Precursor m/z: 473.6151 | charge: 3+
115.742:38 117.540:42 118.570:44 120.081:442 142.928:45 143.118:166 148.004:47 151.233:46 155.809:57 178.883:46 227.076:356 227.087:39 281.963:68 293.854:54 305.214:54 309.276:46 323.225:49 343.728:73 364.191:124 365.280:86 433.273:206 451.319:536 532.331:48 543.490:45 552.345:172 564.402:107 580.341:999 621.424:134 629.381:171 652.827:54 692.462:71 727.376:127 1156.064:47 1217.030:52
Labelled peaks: {"120.081": "immonium F", "305.214": "whole tag", "433.273": "b2", "451.319": "y1", "552.345": "a3", "564.402": "y2", "580.341": "b3", "621.424": "y3", "692.462": "y4", "727.376": "b4"}
Suggested sequence: [+304.2071]-AGFM[+15.9949]AGLK[+304.2071], probability 0.99
Modifications: a TMTpro tag on the N-terminus, oxidation on M4 and a TMTpro tag on K8
Elemental formula: C52[13C]14H109N11[15N]4O16S
Monoisotopic mass: 1417.8249 Da
Share of listed intensity explained: 61%
Order not fixed by the main ion series: A1-G2

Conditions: The digesting enzyme was trypsin. The measurements were made on Orbitrap Exploris 480. Fragment peaks have been charge-reduced to 1+ wherever their charge could be determined.